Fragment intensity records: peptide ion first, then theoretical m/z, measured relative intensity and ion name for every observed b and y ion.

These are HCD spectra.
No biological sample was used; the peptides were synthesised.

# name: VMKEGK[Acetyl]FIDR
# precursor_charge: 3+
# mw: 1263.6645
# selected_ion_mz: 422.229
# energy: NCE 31
mz Abund Ion
175.119 460 y1
231.116 30 b2
290.146 190 y2
403.230 270 y3
488.270 40 b8²⁺
517.785 579 y8²⁺
550.298 450 y4
583.305 290 y9²⁺
715.381 10 b6
720.404 80 y5
777.425 649 y6
906.468 999 y7
1034.563 80 y8

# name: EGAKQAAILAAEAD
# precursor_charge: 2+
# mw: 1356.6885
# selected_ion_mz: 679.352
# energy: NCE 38
mz Abund Ion
134.045 430 y1
187.071 40 b2
205.082 390 y2
258.108 20 b3
328.672 110 b7²⁺
334.124 50 y3
385.214 380 b8²⁺
386.203 40 b4
405.162 30 y4
441.756 400 b9²⁺
476.199 10 y5
477.274 130 b10²⁺
514.262 80 b5
585.299 100 b6
656.336 480 b7
769.420 999 b8
882.504 160 b9
953.541 80 b10
1024.579 40 b11

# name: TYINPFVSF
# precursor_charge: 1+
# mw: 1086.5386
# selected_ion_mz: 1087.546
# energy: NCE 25
mz Abund Ion
253.118 20 y2
265.118 120 b2
352.187 50 y3
378.202 70 b3
492.245 200 b4
499.255 20 y4
589.298 80 b5
596.308 999 y5
710.351 200 y6
736.366 190 b6
823.435 30 y7
835.435 470 b7
922.467 110 b8

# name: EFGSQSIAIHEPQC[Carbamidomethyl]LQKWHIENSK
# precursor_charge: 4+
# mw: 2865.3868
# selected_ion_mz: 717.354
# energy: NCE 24
mz Abund Ion
277.118 105 b2
645.316 210 y15³⁺
683.011 105 y16³⁺
706.690 631 y17³⁺
712.844 579 b13²⁺
744.385 263 y18³⁺
773.395 999 y19³⁺
816.081 263 y20³⁺
834.420 210 y13²⁺
845.092 105 y21³⁺
864.099 736 y22³⁺
913.453 158 y7
967.471 158 y15²⁺
1059.531 105 y17²⁺

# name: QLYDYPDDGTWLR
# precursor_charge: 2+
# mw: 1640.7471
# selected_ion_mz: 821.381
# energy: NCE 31
mz Abund Ion
175.119 260 y1
242.150 170 b2
288.203 40 y2
405.213 70 b3
474.282 50 y3
480.233 80 y8²⁺
520.240 50 b4
561.764 30 y9²⁺
632.352 270 y5
747.378 210 y6
862.405 90 y7
959.458 999 y8
1122.521 320 y9
1237.548 220 y10
1400.612 310 y11

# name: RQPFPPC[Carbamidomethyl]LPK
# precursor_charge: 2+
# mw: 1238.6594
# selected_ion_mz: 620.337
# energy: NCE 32
mz Abund Ion
147.113 390 y1
244.166 999 y2
285.167 40 b2
313.674 170 b5²⁺
357.250 80 y3
362.200 110 b6²⁺
442.216 90 b7²⁺
529.288 340 b4
626.341 40 b5
711.386 140 y6
883.424 370 b7
996.508 539 b8

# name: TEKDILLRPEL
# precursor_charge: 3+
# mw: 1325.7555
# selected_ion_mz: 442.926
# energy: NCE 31
mz Abund Ion
132.102 130 y1
231.098 80 b2
237.613 10 b4²⁺
314.195 150 y5²⁺
358.197 110 y3
359.193 50 b3
370.737 20 y6²⁺
474.219 240 b4
485.290 60 b8²⁺
514.298 290 y4
533.816 10 b9²⁺
548.840 20 y9²⁺
587.304 400 b5
598.338 90 b10²⁺
627.382 999 y5
700.388 60 b6
740.466 140 y6
853.551 20 y7
968.578 20 y8
969.573 10 b8

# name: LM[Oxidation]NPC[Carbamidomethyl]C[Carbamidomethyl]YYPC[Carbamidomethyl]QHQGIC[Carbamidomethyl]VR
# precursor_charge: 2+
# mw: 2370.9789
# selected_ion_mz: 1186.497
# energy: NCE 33
mz Abund Ion
175.119 110 y1
261.127 100 b2
375.170 80 b3
434.218 200 y3
604.324 200 y5
627.795 80 y10²⁺
732.382 200 y6
869.441 200 y7
950.889 30 y14²⁺
955.347 30 b7
997.500 90 y8
999.416 350 y15²⁺
1056.437 100 y16²⁺
1157.530 40 y9
1254.583 999 y10
1417.646 170 y11
1580.710 40 y12

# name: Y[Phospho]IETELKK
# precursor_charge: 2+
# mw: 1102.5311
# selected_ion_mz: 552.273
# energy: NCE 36
mz Abund Ion
147.113 220 y1
275.208 370 y2
357.121 250 b2
374.216 10 y6²⁺
388.292 240 y3
430.758 70 y7²⁺
486.164 60 b3
517.334 150 y4
587.211 50 b4
618.382 470 y5
716.254 20 b5
747.425 999 y6
860.509 130 y7

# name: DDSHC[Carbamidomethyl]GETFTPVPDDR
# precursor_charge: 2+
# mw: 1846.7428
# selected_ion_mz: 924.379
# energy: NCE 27
mz Abund Ion
175.119 200 y1
290.146 529 y2
455.152 280 b4
502.226 999 y4
601.294 60 y5
615.183 310 b5
672.204 40 b6
698.347 899 y6
765.836 340 y13²⁺
799.394 340 y7
801.247 290 b7
809.352 779 y14²⁺
866.865 120 y15²⁺
902.294 180 b8
946.463 210 y8
1047.510 380 y9
1049.363 220 b9
1150.411 410 b10
1176.553 60 y10
1233.575 549 y11
1346.532 619 b12
1393.605 629 y12
1558.611 170 b14
1673.638 120 b15